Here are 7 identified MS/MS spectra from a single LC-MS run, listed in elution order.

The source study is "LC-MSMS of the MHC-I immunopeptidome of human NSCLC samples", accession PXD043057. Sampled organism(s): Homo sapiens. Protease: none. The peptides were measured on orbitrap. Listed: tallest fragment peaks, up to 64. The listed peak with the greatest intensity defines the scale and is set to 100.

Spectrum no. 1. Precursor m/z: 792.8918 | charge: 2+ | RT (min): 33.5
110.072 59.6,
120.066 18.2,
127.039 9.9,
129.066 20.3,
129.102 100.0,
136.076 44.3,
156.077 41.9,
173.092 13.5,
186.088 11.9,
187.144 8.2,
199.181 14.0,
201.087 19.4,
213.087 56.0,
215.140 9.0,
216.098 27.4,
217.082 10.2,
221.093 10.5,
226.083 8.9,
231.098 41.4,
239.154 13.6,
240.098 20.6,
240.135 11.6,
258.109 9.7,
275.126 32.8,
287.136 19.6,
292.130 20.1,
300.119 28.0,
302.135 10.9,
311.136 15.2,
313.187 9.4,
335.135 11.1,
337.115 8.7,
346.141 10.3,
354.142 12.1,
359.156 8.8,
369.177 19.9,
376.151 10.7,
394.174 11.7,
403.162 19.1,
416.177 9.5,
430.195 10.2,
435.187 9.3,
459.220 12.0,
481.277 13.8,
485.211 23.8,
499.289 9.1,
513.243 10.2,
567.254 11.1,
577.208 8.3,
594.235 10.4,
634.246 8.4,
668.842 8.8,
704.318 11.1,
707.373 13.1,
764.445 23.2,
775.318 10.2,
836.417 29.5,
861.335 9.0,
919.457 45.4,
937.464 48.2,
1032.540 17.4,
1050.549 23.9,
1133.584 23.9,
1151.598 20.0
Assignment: KTFTTQETITNAET [high, 99%]
Modifications: none
Share of listed intensity explained: 27%
Source protein: Glucose-6-phosphate isomerase (GPI, P06744)
Labelled peaks:
* 120.066 = y1
* 231.098 = y2-18
* 287.136 = int. TNA
* 302.135 = y3-18
* 359.156 = int. TQE
* 416.177 = y4-18
* 668.842 = b12^2+
* 707.373 = b6
* 836.417 = b7
* 919.457 = b8-18
* 937.464 = b8
* 1032.540 = b9-18
* 1050.549 = b9
* 1133.584 = b10-18
* 1151.598 = b10

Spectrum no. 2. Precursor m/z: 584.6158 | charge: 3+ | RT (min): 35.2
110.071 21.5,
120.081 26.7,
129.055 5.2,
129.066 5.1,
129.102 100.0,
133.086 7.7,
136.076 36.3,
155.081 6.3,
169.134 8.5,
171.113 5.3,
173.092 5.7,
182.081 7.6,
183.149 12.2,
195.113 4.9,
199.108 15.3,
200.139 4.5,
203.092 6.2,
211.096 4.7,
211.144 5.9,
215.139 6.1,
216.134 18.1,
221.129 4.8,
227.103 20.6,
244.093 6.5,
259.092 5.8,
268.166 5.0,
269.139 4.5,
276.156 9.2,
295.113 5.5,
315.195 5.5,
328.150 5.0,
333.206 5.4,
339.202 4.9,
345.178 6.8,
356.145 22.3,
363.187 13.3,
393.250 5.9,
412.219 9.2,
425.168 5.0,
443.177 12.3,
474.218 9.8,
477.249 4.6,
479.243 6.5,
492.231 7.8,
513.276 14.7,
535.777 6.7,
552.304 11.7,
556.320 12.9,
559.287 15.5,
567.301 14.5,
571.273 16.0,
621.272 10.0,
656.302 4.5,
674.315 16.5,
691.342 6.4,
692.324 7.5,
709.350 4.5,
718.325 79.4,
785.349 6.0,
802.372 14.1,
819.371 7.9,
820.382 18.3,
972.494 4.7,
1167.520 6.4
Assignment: EAKTFDQLTPEESKE [high, 99%]
Modifications: none
Share of listed intensity explained: 40%
Source protein: Calumenin (CALU, O43852)
Labelled peaks:
* 120.081 = immonium F
* 173.092 = a2
* 276.156 = y2
* 328.150 = int. TPE
* 345.178 = y3-18
* 356.145 = int. PEE
* 363.187 = y3
* 412.219 = b4-18
* 443.177 = int. PEES
* 474.218 = y4-18
* 492.231 = y4
* 559.287 = b5-18
* 571.273 = int. PEESK
* 621.272 = y5
* 674.315 = b6-18
* 692.324 = b6
* 718.325 = y6
* 802.372 = b7-18
* 819.371 = y7
* 820.382 = b7

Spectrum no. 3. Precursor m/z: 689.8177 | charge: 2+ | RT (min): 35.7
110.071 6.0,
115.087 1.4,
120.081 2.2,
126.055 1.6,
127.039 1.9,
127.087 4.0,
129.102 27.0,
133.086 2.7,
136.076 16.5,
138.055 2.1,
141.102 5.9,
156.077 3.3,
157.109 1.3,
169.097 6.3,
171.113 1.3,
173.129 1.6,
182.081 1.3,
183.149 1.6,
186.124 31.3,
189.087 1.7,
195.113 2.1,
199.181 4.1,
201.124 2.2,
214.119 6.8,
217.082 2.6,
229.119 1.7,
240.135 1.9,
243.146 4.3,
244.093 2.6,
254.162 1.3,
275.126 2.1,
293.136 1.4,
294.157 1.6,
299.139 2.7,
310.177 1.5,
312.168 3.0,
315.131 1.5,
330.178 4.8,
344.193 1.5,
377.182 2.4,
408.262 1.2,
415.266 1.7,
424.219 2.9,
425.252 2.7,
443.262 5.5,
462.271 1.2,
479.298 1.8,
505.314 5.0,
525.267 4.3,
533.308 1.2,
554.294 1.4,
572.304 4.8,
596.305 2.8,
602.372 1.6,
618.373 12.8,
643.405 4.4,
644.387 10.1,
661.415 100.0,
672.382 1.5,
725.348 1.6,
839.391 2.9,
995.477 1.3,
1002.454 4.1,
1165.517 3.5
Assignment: NVYYNEATGGKY [high, 99%]
Modifications: none
Share of listed intensity explained: 25%
Source protein: Tubulin beta-4B chain (TUBB4B, P68371)
Labelled peaks:
* 136.076 = immonium Y
* 182.081 = y1
* 186.124 = a2
* 214.119 = b2
* 243.146 = int. GGK
* 310.177 = y2
* 315.131 = int. NEA
* 344.193 = int. TGGK
* 377.182 = b3
* 424.219 = y4
* 525.267 = y5
* 596.305 = y6
* 725.348 = y7
* 839.391 = y8
* 1002.454 = y9
* 1165.517 = y10

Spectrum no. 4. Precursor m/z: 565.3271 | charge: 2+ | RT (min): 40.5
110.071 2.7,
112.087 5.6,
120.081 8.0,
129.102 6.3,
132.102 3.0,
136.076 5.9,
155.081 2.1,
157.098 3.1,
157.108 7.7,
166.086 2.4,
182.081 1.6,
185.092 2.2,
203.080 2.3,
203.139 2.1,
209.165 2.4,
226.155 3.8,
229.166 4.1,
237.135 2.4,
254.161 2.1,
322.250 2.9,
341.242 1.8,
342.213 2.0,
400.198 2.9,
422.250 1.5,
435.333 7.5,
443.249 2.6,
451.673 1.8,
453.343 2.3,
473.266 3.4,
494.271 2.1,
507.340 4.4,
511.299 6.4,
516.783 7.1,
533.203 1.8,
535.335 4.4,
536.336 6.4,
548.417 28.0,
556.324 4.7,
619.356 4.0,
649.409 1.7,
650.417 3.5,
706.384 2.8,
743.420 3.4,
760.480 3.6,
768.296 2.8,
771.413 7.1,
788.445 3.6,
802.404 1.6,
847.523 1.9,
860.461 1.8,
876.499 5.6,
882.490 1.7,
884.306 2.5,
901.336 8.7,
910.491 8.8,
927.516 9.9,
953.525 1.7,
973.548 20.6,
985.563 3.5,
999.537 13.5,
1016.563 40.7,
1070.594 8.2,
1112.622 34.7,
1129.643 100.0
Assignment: RPGLSPYRAL [high, 99%]
Modifications: none
Share of listed intensity explained: 43%
Source protein: Neutral alpha-glucosidase AB (GANAB, Q14697)
Labelled peaks:
* 112.087 = immonium R-17
* 132.102 = y1
* 136.076 = immonium Y
* 203.139 = y2
* 237.135 = b2-17
* 254.161 = b2
* 342.213 = y3-17
* 494.271 = b5-17
* 511.299 = b5
* 556.324 = prec-18^2+
* 619.356 = y5
* 706.384 = y6
* 743.420 = a7
* 771.413 = b7
* 876.499 = y8
* 910.491 = b8-17
* 927.516 = b8
* 973.548 = y9
* 1129.643 = prec

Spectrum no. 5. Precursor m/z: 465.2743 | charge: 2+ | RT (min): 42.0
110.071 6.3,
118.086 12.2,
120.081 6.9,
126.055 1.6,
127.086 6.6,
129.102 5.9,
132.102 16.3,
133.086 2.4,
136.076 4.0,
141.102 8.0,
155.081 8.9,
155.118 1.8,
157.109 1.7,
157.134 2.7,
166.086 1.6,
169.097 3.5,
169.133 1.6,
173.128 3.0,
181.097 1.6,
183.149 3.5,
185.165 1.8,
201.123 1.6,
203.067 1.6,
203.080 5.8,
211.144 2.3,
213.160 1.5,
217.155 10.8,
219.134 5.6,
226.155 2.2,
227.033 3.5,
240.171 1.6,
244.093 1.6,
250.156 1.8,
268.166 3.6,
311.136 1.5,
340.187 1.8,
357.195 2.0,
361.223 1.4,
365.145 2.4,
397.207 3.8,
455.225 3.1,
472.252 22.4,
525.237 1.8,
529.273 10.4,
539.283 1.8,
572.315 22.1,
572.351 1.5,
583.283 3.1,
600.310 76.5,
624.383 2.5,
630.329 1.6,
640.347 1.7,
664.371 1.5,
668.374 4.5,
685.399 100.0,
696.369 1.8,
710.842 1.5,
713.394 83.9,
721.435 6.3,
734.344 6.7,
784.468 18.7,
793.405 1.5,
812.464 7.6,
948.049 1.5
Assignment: RVTDGALVV [high, 99%]
Modifications: none
Share of listed intensity explained: 70%
Source protein: Elongation factor 2 (EEF2, P13639)
Labelled peaks:
* 118.086 = y1
* 173.128 = int. VT-28
* 185.165 = int. LV-28
* 201.123 = int. VT
* 213.160 = int. LV
* 217.155 = y2
* 244.093 = int. DGA
* 455.225 = b4-17
* 472.252 = b4
* 529.273 = b5
* 572.315 = a6
* 583.283 = b6-17
* 600.310 = b6
* 685.399 = a7
* 696.369 = b7-17
* 713.394 = b7
* 784.468 = a8
* 812.464 = b8

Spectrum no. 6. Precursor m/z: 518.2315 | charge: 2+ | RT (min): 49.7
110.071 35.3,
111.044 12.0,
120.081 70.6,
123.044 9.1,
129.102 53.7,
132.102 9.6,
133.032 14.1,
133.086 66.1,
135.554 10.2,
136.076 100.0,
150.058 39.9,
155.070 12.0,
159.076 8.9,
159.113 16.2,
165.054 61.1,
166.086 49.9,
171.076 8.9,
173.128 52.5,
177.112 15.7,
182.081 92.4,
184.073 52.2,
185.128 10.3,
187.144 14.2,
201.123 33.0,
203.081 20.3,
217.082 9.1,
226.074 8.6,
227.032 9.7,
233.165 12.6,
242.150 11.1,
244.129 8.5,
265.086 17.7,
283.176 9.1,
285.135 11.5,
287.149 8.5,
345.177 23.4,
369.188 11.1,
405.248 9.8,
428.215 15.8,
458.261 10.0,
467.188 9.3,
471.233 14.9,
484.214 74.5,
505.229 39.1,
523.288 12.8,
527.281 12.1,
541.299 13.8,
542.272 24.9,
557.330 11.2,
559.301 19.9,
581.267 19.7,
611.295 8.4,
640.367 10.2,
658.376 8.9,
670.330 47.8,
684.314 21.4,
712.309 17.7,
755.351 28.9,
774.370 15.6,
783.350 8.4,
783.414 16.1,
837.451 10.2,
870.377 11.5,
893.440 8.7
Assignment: RPDDPMASF [high, 99%]
Modifications: none
Share of listed intensity explained: 21%
Source protein: Pre-mRNA-splicing factor SLU7 (SLU7, O95391)
Labelled peaks:
* 120.081 = immonium F
* 166.086 = y1
* 369.188 = b3
* 467.188 = b4-17
* 484.214 = b4
* 581.267 = b5
* 684.314 = a6
* 712.309 = b6
* 755.351 = a7
* 783.350 = b7
* 870.377 = b8

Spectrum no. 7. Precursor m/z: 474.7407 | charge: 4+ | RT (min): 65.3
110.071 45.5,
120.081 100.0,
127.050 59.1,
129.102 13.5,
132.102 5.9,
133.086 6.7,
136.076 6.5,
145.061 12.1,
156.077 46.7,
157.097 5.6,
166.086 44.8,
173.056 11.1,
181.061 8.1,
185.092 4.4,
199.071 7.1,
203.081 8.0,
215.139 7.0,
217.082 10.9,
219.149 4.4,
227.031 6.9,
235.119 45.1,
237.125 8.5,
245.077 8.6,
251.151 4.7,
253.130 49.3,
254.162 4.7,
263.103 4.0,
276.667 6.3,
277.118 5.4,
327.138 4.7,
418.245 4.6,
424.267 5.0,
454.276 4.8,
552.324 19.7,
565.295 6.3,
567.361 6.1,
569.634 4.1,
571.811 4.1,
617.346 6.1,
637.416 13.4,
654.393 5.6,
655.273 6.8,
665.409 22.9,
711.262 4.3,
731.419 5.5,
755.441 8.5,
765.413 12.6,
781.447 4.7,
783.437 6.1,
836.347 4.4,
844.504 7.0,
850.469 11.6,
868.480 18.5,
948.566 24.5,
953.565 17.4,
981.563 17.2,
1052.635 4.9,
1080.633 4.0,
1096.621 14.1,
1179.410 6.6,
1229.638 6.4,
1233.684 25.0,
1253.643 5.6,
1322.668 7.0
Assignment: GDEDFVHLRVFQSLPH [fairly high, 90%]
Modifications: none
Share of listed intensity explained: 40%
Source protein: Cystatin-B (CSTB, P04080)
Labelled peaks:
* 110.071 = immonium H
* 120.081 = immonium F
* 145.061 = a2
* 156.077 = y1
* 173.056 = b2
* 235.119 = y2-18
* 253.130 = y2
* 617.346 = y10^2+
* 1096.621 = y9
* 1233.684 = y10